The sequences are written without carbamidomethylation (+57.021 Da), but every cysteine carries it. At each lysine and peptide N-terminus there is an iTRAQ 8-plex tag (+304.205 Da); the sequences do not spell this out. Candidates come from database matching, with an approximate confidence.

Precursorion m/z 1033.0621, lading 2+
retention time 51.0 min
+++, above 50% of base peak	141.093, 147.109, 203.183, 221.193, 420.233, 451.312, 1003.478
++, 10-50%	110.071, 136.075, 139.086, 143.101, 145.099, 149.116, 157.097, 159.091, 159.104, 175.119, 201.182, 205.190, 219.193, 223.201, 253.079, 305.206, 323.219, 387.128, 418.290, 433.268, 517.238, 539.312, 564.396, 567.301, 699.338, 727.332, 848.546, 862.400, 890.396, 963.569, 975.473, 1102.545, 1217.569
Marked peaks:
136.075,imm. Y
420.233,b1
451.312,y1
539.312,a2
564.396,y2
567.301,b2
699.338,a3
727.332,b3
848.546,y5
862.400,a4
890.396,b4
963.569,y6
1003.478,b5
1102.545,b6
1217.569,b7
Candidates:
#1 DFCYLVN[+0.9840]GNLLK (confidence 99%)
Precursor mass error: -3.8 ppm | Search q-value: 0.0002 | Measured neutral mass: 2064.110 Da

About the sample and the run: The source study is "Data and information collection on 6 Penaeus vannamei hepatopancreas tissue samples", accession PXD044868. The origin of the sample is Penaeus vannamei. Peptides were generated by digestion with trypsin. The instrument was Q Exactive HF.